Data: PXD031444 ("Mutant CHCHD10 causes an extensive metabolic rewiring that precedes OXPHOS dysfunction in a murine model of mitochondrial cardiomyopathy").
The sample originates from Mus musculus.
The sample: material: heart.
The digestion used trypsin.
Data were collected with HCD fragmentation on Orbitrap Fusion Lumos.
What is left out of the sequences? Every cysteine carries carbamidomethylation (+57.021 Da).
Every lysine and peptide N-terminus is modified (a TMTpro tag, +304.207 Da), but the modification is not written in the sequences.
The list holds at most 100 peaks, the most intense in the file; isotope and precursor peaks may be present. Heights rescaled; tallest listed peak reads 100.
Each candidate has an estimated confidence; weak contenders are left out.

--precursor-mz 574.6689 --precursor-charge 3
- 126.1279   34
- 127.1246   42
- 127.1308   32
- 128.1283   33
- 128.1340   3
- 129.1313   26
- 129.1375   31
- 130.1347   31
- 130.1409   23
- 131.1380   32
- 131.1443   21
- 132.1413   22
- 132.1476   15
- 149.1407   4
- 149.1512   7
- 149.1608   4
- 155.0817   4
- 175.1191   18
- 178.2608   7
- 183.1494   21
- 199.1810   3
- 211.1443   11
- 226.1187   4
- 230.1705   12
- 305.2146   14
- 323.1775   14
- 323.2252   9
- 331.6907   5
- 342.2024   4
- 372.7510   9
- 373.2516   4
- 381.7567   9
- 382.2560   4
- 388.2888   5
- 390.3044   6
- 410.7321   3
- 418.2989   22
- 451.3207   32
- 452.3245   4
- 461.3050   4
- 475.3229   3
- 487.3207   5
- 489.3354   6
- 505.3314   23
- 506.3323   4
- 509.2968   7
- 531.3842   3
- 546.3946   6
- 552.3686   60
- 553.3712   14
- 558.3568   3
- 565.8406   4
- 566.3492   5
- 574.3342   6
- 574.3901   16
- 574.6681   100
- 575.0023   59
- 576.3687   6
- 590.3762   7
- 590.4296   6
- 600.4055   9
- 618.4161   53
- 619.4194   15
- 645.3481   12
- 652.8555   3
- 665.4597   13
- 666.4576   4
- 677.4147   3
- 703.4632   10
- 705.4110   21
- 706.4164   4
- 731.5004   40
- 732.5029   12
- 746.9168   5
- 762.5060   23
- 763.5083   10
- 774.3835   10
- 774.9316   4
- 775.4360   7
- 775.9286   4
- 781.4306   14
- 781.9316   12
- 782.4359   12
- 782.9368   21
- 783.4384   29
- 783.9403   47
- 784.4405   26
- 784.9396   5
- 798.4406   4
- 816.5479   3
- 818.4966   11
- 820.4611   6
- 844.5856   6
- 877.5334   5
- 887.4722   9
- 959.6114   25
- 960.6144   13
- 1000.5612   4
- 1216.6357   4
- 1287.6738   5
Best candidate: LASELLEW(+31.99)IRR
Estimated confidence: fairly high
Theoretical neutral mass: 1720.9797 Da
Share of listed intensity explained: 48%
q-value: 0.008
Interpreted peaks:
* 126.1279 = reporter ion
* 127.1246 = reporter ion
* 127.1308 = reporter ion
* 128.1283 = reporter ion
* 128.1340 = reporter ion
* 129.1313 = reporter ion
* 129.1375 = reporter ion
* 130.1347 = reporter ion
* 130.1409 = reporter ion
* 131.1380 = reporter ion
* 131.1443 = reporter ion
* 132.1413 = reporter ion
* 132.1476 = reporter ion
* 175.1191 = y1
* 305.2146 = tag ion
* 323.1775 = y4-NH3++
* 331.6907 = y4++
* 390.3044 = a1
* 418.2989 = b1
* 489.3354 = b2
* 509.2968 = y7++
* 558.3568 = b3-H2O
* 574.6681 = precursor+++
* 575.0023 = precursor+++ iso1
* 576.3687 = b3
* 645.3481 = y4-NH3
* 652.8555 = y10++
* 677.4147 = a4
* 705.4110 = b4
* 706.4164 = b4 iso1
* 774.3835 = y5-NH3
* 818.4966 = b5
* 887.4722 = y6-NH3
* 1000.5612 = y7-NH3
* 1216.6357 = y9-NH3
* 1287.6738 = y10-NH3